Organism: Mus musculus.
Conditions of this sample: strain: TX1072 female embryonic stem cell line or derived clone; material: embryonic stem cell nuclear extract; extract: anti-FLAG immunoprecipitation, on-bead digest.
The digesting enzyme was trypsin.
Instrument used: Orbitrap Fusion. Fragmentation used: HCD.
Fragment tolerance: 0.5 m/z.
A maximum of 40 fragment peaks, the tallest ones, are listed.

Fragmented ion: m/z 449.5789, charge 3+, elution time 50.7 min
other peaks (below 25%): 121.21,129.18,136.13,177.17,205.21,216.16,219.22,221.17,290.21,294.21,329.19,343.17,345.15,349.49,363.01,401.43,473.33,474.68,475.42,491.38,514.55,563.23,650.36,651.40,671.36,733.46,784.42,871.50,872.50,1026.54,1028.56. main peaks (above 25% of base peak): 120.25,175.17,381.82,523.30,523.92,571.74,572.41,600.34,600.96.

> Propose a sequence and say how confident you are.
* FGPPFLIREDR (0.99)

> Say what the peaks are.
120.25 [imm. F], 175.17 [y1], 177.17 [a2], 205.21 [b2], 290.21 [y2], 345.15 [y5^2], 349.49 [y8^3], 381.82 [y9^3], 401.43 [y6^2], 474.68 [y7^2], 514.55 [y8-H2O^2], 523.30 [y8^2], 571.74 [y9^2], 600.34 [y10^2], 671.36 [y5-NH3], 784.42 [y6-NH3], 1028.56 [y8-NH3]

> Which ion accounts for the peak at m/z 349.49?
m/z 349.49 is identified as y8^3, representing the last 8 residues (PFLIREDR), charge 3+.

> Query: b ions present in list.
b2.

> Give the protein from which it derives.
Ubiquitin carboxyl-terminal hydrolase 43 (Usp43, Q8BUM9), residues 415 to 425.